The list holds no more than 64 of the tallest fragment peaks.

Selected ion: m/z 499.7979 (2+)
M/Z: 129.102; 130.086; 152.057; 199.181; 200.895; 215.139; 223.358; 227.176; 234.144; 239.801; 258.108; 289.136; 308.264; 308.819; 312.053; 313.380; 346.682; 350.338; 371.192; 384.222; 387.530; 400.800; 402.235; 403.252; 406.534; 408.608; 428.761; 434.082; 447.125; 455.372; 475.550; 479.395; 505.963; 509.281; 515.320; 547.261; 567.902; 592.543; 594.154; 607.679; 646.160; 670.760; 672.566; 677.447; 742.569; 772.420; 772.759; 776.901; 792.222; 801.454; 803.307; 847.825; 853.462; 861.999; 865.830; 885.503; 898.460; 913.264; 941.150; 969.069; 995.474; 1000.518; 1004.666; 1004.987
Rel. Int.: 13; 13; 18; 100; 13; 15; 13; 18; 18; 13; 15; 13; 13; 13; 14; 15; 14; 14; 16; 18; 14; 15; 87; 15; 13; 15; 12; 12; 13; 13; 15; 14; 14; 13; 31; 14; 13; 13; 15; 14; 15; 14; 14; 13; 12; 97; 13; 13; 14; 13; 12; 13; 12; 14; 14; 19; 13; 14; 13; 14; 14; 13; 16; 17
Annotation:
402.235,y(4)
515.320,y(5) +L
772.420,y(7) +EQ
885.503,y(8) +I
227.176,b(2) +II
129.102,y(1)-H2O
130.086,y(1)-NH3
384.222,y(4)-H2O
199.181,a(2)
371.192,IEQ internal
Peptide: IIEQLPSAK
Probability correct: 98%
Next best: nothing close
Calculated monoisotopic mass: 997.5808 Da; Precursor error: +0.5 ppm; Intensity explained: 35%; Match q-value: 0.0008; From protein: DNA endonuclease I-CreI (P05725); Position in protein: 108-116; Organism: Chlamydomonas reinhardtii; Stretches of unproven order: E3-Q4, P6-K9

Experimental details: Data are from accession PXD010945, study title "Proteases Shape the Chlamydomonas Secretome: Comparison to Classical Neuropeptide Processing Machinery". This one is from Chlamydomonas reinhardtii. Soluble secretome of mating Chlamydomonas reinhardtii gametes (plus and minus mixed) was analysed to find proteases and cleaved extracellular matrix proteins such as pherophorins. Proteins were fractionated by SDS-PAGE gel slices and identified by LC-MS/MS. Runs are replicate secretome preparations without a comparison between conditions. Conditions of this sample: material: soluble secretome of mating gametes; extract: SDS-PAGE gel slice, tryptic digest. The enzyme used for digestion was trypsin. Acquisition instrument: Orbitrap Fusion.